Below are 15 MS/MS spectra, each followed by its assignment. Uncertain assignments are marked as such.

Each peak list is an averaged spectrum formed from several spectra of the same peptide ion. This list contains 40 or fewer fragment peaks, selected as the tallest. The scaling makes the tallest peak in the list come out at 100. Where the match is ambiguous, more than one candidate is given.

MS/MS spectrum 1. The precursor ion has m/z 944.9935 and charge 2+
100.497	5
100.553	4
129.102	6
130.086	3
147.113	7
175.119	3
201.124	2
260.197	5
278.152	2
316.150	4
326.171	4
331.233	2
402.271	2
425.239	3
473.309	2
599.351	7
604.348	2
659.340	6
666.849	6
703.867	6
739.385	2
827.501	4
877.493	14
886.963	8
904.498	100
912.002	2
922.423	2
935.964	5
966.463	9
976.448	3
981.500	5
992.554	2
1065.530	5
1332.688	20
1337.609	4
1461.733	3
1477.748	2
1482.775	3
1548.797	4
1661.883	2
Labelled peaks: y1-H2O (129.10) | y1-NH3 (130.09) | y1 (147.11) | y2 (260.20) | y3 (331.23) | y4 (402.27) | y5 (473.31) | y12++ (599.35) | y9 (827.50)
ID: CTAVV(+31.99)ADVRDPASVAAAIK
Match probability: 0.90
Bond coverage: 7 of 18

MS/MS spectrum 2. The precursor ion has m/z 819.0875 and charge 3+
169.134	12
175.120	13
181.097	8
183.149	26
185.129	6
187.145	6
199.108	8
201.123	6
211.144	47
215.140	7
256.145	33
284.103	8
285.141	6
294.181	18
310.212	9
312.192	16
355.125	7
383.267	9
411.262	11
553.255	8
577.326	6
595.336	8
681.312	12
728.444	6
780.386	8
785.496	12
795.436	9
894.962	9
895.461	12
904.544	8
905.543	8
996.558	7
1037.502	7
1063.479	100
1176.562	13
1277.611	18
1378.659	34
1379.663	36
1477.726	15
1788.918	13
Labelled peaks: y1 (175.12) | a2 (183.15) | b2 (211.14) | b3 (310.21) | b8 (904.54) | b8 M+1 (905.54)
ID: LPVPWPTLVTTFSYGVQC(+57.02)FSR
Match probability: 0.60

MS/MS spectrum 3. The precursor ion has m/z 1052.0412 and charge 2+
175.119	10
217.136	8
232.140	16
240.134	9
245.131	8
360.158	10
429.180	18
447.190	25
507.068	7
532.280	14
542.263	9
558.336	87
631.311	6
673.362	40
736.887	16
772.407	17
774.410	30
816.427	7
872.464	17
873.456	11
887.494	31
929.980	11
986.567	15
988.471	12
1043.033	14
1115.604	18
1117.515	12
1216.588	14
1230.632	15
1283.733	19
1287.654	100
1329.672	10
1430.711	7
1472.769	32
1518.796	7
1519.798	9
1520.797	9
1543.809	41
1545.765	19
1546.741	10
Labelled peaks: y1 (175.12) | a2 (217.14) | y2 (232.14) | b2 (245.13) | b3 (360.16) | b4-H2O (429.18) | b4 (447.19) | b5-H2O (542.26) | y6 (558.34) | b6 (631.31) | y14++ (736.89) | y15++ (772.41) | y17++ (872.46) | y18++ (929.98) | prec-H2O++ (1043.03) | y14 (1472.77) | y15 (1543.81)
ID: LMDSIAK(+58.01)GDEVLTNGGLVGR
Match probability: 0.90
Bond coverage: 8 of 19

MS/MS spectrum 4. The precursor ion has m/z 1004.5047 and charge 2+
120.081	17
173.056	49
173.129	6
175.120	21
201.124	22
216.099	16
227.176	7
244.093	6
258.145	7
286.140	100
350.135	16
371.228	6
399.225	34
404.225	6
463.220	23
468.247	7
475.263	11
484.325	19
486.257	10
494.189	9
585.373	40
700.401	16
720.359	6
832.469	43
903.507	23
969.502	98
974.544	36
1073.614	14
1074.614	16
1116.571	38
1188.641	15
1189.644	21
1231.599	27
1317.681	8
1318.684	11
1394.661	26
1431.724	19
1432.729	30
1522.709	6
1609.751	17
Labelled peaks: immonium F (120.08) | a2 (173.13) | y1 (175.12) | b2 (201.12) | int. DVA (286.14) | int. SFD (350.14) | y4 (404.23) | b4 (463.22) | y5 (475.26) | y8 (832.47) | y9 (903.51) | y10 (974.54) | y11 (1073.61) | y11 M+1 (1074.61) | y12 (1188.64) | y12 M+1 (1189.64) | y13 (1317.68) | y13 M+1 (1318.68)
ID: LSFDIN(+0.98)EDVAAPFIATGAR
Match probability: 0.99
Bond coverage: 11 of 18

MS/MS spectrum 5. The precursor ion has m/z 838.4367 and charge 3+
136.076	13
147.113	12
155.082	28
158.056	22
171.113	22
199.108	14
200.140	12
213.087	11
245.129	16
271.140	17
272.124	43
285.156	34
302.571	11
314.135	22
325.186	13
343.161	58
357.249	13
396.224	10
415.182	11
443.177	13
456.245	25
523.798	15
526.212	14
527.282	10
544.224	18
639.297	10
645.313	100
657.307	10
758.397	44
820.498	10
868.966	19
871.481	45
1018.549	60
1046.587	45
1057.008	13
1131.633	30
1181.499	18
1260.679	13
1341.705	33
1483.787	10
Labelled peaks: immonium Y (136.08) | y1 (147.11) | b2 (272.12) | int. PGVA (325.19) | b3 (343.16) | y3 (357.25) | int. PGVAA (396.22) | b4 (456.25) | b5 (527.28) | y16++ (868.97) | y11 (1341.71) | y13 (1483.79)
ID: (+43.01)-DLALAYSPGVAAPC(+57.02)LEIEKDPLK
Match probability: 0.90
Bond coverage: 9 of 22

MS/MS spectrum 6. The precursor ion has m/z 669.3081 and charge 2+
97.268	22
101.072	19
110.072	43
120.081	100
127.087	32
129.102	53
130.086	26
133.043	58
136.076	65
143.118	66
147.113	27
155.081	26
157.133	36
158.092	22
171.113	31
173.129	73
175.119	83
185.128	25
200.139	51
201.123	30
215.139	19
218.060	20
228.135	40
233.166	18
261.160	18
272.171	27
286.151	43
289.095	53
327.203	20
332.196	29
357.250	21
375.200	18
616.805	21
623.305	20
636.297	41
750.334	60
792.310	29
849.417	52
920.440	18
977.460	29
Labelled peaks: immonium C(cam) (133.04) | y1-NH3 (158.09) | a2 (173.13) | y1 (175.12) | b2 (201.12) | int. GAV (228.14) | int. C(+57.02)GA (289.10) | y5 (636.30) | y6 (750.33) | y8 (920.44) | y9 (977.46)
ID: SLC(+57.02)GAVNGWMSR
Match probability: 0.99
Bond coverage: 6 of 11

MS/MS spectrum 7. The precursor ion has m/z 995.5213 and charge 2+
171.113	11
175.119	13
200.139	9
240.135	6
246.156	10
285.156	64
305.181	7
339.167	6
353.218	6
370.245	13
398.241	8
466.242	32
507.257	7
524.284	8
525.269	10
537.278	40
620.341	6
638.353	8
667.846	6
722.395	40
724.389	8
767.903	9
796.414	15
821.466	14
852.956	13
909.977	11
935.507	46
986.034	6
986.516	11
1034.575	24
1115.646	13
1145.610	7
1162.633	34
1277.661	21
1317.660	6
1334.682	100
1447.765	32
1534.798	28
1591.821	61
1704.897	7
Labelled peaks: b2 (171.11) | y1 (175.12) | y2 (246.16) | b3 (285.16) | a4 (370.25) | b4 (398.24) | y4 (466.24) | b6-H2O (524.28) | b6-NH3 (525.27) | y5 (537.28) | b7-NH3 (638.35) | prec-H2O++ (986.52) | y12-H2O (1317.66)
ID: VANLGSLGDQVNVK(+58.01)AGYAR
Match probability: 0.90
Bond coverage: 7 of 18

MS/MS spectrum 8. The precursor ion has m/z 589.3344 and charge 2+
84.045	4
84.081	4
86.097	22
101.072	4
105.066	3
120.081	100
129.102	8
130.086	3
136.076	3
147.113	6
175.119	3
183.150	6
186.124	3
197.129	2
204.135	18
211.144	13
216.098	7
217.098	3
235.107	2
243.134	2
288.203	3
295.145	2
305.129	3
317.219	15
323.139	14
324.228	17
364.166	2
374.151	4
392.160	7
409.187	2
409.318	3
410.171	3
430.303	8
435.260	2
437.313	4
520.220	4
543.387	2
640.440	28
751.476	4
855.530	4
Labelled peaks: immonium Q-NH3 (84.05) | immonium K-NH3 (84.08) | immonium L/I (86.10) | immonium Q (101.07) | immonium F (120.08) | y1-H2O (129.10) | y1-NH3 (130.09) | y1 (147.11) | int. PL-CO (183.15) | y2-H2O (186.12) | y2 (204.14) | int. PL (211.14) | int. SQ (216.10) | int. FS-H2O (217.10) | int. FS (235.11) | a2 (295.15) | b2-H2O (305.13) | y3 (317.22) | b2 (323.14) | int. PLL (324.23) | b3-H2O (392.16) | b3 (410.17) | y4 (430.30) | int. PLLL (437.31) | b4-H2O (520.22) | y5 (543.39) | y6 (640.44) | y7-NH3 (751.48) | y8 (855.53)
ID: (+27.99)-FFSQPLLLGK
Match probability: 0.98
Bond coverage: 8 of 9

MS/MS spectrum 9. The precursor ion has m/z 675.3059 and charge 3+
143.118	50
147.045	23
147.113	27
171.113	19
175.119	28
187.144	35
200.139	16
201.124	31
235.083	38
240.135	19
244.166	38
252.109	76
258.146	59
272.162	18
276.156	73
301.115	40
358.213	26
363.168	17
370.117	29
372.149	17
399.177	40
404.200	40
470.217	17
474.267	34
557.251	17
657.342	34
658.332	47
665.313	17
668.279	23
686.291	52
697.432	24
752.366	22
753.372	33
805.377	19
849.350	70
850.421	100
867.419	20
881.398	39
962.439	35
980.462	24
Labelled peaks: y1 (147.11) | b2-NH3 (235.08) | b2 (252.11) | y2-H2O (258.15) | y2 (276.16) | b3 (399.18) | b4 (470.22) | b5 (557.25) | y5-NH3 (665.31) | b6-H2O (668.28) | b6 (686.29) | y6 (753.37) | b7 (849.35) | y7 (867.42) | b8 (962.44)
ID: NHFASEYIY(+31.99)NAYKDEK
Match probability: 0.99
Bond coverage: 11 of 15

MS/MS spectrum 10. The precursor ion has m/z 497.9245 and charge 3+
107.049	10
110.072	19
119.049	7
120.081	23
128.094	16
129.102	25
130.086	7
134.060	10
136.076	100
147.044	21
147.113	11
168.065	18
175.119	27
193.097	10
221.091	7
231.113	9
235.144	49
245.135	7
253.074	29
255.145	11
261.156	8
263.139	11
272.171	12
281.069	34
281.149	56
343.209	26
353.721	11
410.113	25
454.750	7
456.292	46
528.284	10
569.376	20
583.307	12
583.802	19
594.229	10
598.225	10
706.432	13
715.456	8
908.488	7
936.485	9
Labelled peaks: immonium H (110.07) | immonium F (120.08) | immonium Y (136.08) | y1 (175.12) | y2-NH3 (255.15) | y2 (272.17) | a2 (281.15) | y3 (343.21) | y6++ (353.72) | y8++ (454.75) | y4 (456.29) | y9++ (528.28) | y5 (569.38) | y10-H2O++ (583.31) | y10-NH3++ (583.80) | y6 (706.43) | y8 (908.49)
ID: YI(+31.99)QFSDHIIAPR
Match probability: 0.99
Bond coverage: 8 of 11

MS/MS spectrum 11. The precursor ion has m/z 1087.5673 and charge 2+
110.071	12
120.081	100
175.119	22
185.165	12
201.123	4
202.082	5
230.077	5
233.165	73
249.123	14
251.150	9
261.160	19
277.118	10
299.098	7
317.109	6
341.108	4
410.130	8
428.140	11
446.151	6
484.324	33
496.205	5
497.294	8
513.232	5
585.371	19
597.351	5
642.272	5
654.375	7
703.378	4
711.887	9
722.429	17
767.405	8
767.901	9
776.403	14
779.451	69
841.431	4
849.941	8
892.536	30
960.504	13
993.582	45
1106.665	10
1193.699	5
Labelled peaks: immonium H (110.07) | immonium F (120.08) | y1 (175.12) | int. SL (201.12) | int. NS (202.08) | int. DN (230.08) | int. IF-CO (233.17) | int. FE-CO (249.12) | int. IF (261.16) | int. FE (277.12) | int. DNS-H2O (299.10) | int. DNS (317.11) | int. EDNS (446.15) | y4 (484.32) | y9++ (497.29) | y5 (585.37) | y11++ (597.35) | y12++ (654.38) | y13-NH3++ (703.38) | y13++ (711.89) | y6 (722.43) | y14-H2O++ (767.41) | y14-NH3++ (767.90) | y14++ (776.40) | y7 (779.45) | y15-NH3++ (841.43) | y15++ (849.94) | y8 (892.54) | y9 (993.58) | y10 (1106.67) | y11 (1193.70)
ID: M(+15.99)SKIFEDNSLTIGHTPLVR
Match probability: 0.99
Bond coverage: 13 of 18

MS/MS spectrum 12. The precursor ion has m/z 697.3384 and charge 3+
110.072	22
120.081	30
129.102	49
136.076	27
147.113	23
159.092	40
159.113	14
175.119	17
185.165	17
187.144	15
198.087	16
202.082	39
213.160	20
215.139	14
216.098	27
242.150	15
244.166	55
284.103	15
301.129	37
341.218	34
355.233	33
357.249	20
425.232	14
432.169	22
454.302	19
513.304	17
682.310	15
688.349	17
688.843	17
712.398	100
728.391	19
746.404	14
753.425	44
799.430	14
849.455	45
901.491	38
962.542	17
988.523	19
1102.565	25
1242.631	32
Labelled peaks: y1 (175.12) | b2-H2O (198.09) | b2 (216.10) | y8 (901.49) | y9 (988.52) | y10 (1102.57)
ID: AT(+43.01)IDGLENMNSPEMVAAKR
Match probability: 0.90
Bond coverage: 5 of 18

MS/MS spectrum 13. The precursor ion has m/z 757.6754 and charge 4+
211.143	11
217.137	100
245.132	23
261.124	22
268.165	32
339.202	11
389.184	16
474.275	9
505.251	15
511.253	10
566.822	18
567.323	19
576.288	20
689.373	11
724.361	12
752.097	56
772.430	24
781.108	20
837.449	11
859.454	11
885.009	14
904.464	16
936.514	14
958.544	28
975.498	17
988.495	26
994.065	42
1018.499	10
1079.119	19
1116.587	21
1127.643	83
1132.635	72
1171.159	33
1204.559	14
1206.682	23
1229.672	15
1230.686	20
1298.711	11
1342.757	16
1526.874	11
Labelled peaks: a2 (217.14) | b2 (245.13) | int. PGI (268.17) | int. PGIA (339.20) | b4 (389.18) | y7 (859.45) | y8 (988.50) | y9 (1116.59) | y10 (1229.67) | y10 M+1 (1230.69) | y11 (1342.76) | y13 (1526.87)
ID: MISGILASPGIAFGK(+58.01)ALLLKEDEIVIDR
Match probability: 0.90
Bond coverage: 8 of 27

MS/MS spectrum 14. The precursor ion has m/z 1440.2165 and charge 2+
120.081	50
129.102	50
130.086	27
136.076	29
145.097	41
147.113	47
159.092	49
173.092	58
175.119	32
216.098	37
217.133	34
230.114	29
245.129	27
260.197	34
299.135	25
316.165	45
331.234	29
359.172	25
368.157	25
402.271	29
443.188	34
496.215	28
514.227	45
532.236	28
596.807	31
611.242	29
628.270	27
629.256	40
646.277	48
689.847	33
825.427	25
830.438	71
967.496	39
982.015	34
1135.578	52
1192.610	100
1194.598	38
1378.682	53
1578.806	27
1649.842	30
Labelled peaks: immonium F (120.08) | y1-H2O (129.10) | y1-NH3 (130.09) | y1 (147.11) | immonium W (159.09) | b3 (216.10) | int. PF-CO (217.13) | int. PF (245.13) | y2 (260.20) | int. PFA (316.17) | y3 (331.23) | int. NPF (359.17) | y4 (402.27) | b7-NH3 (628.27) | y17++ (825.43) | y9 (830.44) | y10 (967.50) | y12 (1135.58) | y13 (1192.61) | y14 (1378.68) | y16 (1578.81) | y17 (1649.84)
ID: SGANPFAC(+57.02)IAAGIASLWGPAHGGANEAALK
Match probability: 0.90
Bond coverage: 12 of 29

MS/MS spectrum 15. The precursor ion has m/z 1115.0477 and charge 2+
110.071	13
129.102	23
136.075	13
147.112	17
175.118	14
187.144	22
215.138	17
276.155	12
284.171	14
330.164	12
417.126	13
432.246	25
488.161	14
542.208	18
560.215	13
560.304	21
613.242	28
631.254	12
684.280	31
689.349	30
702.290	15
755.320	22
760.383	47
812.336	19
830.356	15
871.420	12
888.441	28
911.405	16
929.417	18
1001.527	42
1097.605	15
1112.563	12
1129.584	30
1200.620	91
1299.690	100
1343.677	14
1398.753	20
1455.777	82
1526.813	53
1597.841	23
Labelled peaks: y1-H2O (129.10) | y1 (147.11) | a2 (187.14) | b2 (215.14) | y2 (276.16) | b3 (330.16) | int. DDDA (417.13) | y4 (432.25) | b5-H2O (542.21) | b5 (560.22) | y5 (560.30) | b6-H2O (613.24) | b6 (631.25) | b7-H2O (684.28) | y6 (689.35) | b7 (702.29) | b8-H2O (755.32) | y7 (760.38) | b9-H2O (812.34) | b9 (830.36) | y8-NH3 (871.42) | y8 (888.44) | b10-H2O (911.41) | b10 (929.42) | y9 (1001.53) | y10-H2O (1112.56)
ID: TLDDDAAAGVVAQ(+0.98)LQAEQGVEK
Match probability: 0.99
Bond coverage: 15 of 21

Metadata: The biological material was derived from Escherichia coli. The technique used to fragment the peptides was HCD.